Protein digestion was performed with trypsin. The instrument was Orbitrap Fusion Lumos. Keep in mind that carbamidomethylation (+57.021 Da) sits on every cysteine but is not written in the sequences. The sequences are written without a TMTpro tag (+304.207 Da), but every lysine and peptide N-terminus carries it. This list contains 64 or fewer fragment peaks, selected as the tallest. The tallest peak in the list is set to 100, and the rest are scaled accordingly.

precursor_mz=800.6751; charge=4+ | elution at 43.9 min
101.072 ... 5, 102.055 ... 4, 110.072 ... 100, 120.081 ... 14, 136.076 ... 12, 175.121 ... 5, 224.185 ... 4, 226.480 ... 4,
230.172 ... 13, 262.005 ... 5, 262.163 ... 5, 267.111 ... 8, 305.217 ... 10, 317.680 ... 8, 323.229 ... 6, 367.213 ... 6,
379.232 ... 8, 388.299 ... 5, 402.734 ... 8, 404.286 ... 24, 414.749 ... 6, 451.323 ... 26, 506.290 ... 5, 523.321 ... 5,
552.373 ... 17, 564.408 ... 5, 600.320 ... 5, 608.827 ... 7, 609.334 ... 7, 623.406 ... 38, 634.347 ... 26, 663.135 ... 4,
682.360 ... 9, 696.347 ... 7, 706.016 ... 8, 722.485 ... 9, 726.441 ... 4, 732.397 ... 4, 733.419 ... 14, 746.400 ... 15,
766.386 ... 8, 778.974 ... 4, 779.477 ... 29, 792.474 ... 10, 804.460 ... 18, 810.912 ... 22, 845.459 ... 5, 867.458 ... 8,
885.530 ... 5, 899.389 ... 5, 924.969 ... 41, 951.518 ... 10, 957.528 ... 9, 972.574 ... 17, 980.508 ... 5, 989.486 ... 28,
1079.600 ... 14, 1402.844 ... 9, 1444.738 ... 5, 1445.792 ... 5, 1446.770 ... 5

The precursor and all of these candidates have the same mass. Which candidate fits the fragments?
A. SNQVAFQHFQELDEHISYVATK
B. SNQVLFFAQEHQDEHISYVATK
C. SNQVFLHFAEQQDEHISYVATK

Best fit: A
b and y ions with a match: 19 for A, 12 for B and 12 for C.

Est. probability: 0.99
Fragment assignments:
451.32 y1
552.37 y2
623.41 y3
722.49 y4
885.53 y5
972.57 y6
506.29 b2
634.35 b3
733.42 b4
804.46 b5
951.52 b6
1079.60 b7
608.83 b8^2
682.36 b9^2
746.40 b10^2
810.91 b11^2
867.46 b12^2
924.97 b13^2
989.49 b14^2
600.32 b8-17^2
267.11 internal EH
101.07 immonium Q
102.06 immonium E
110.07 immonium H
120.08 immonium F
136.08 immonium Y
305.22 intact tag
609.33 b8^2 isotope